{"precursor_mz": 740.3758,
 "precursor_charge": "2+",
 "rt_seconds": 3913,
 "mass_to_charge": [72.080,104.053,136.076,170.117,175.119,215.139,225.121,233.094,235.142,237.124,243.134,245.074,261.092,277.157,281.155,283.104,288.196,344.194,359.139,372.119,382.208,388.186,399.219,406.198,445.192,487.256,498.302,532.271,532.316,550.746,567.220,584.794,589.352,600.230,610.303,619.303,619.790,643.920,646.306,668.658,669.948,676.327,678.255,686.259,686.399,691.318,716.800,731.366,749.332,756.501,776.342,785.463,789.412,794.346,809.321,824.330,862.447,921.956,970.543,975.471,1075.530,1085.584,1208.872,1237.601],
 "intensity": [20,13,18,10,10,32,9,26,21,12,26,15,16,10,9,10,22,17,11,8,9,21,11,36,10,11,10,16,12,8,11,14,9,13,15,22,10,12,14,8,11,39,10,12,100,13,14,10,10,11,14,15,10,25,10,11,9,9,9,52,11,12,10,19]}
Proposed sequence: EIYVADLGSDEIR (99%)
PTMs: none; Formula: C64H102N16O24; Mass error: +7.9 ppm; Explained intensity: 38%; From protein: Acylaminoacyl-peptidase (yuxL, I3R363); Location: 320-332; Protein's organism: Haloferax mediterranei; Measured neutral mass: 1478.737 Da
Ions assigned: 72.080: immonium V; 136.076: immonium Y; 175.119: y1; 215.139: a2; 225.121: b2-H2O; 243.134: b2; 388.186: b3-H2O; 406.198: b3; 445.192: int SDEI; 487.256: b4-H2O; 532.271: y4; 610.303: y11-H2O^2+; 619.303: y5; 676.327: y6; 691.318: b6; 731.366: p-H2O^2+; 789.412: y7; 975.471: y9; 1237.601: y11

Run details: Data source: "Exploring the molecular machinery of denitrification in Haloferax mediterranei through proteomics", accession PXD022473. The sample was sourced from Haloferax mediterranei ATCC 33500. Recorded for this sample: strain: R-4 (ATCC 33500); material: membrane fraction (detergent micelles); genotype: wild type; treatment: anaerobic with 50 mM nitrate (denitrifying); time: 6 days anaerobic incubation; medium: 20% salt water with 0.5% yeast extract; extract: Triton X-100 solubilised membrane proteins; method: reversed-phase peptide LC, positive ESI QTOF, Auto MS/MS. Protein digestion was performed with trypsin. Tandem mass spectra were obtained by CID.